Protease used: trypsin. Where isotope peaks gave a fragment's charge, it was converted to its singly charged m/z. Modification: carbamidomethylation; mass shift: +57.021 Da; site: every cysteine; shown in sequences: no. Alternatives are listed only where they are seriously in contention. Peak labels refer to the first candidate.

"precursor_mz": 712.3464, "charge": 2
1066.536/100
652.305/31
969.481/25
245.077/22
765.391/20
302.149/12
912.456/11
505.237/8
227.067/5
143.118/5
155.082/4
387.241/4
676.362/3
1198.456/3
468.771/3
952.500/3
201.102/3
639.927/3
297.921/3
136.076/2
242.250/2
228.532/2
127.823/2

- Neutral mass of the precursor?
  Multiplying (m/z − 1.00728) by 2 gives a neutral mass of 1422.678 Da.

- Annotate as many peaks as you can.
  int. PG at 155.082, b(2)-H2O at 227.067, b(2) at 245.077, int. PGF at 302.149, y(4) at 505.237, y(5) at 652.305, y(6) at 765.391, y(7) at 912.456, y(8) at 969.481, y(9) at 1066.536

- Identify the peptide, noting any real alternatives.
  EDLPGFIFESNR
Posterior probability: 0.99
Alternative assignments: none